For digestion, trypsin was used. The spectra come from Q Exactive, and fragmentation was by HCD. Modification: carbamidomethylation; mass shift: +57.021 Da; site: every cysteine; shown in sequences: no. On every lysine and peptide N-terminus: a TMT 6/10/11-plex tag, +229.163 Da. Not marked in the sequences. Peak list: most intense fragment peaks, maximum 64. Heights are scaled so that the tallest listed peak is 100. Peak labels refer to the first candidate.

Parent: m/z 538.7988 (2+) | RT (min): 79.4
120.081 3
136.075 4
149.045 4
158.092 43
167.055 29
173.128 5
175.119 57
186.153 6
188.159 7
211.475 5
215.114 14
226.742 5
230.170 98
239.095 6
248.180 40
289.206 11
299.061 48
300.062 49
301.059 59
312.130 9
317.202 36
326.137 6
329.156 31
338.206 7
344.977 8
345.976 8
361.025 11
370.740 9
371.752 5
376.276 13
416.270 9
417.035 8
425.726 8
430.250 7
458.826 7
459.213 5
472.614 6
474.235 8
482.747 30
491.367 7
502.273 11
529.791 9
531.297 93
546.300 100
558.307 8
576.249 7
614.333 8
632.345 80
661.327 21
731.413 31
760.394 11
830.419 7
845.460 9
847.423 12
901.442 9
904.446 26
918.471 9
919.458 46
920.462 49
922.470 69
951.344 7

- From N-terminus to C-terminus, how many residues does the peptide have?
  The peptide has 8 residues.

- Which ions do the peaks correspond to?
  {"158.092": "y1-NH3", "175.119": "y1", "215.114": "y2-NH3", "230.170": "cleaved tag", "289.206": "a1", "317.202": "b1", "329.156": "y3-NH3", "416.270": "b2", "529.791": "prec-H2O++", "531.297": "b3", "546.300": "y5", "614.333": "b4-H2O", "632.345": "b4", "661.327": "y6", "731.413": "b5", "760.394": "y7", "845.460": "b6"}

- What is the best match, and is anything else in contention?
  SVDTVNGR, 99%

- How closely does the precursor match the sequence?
  From the calculated m/z, 538.7985, an error of +0.5 ppm follows.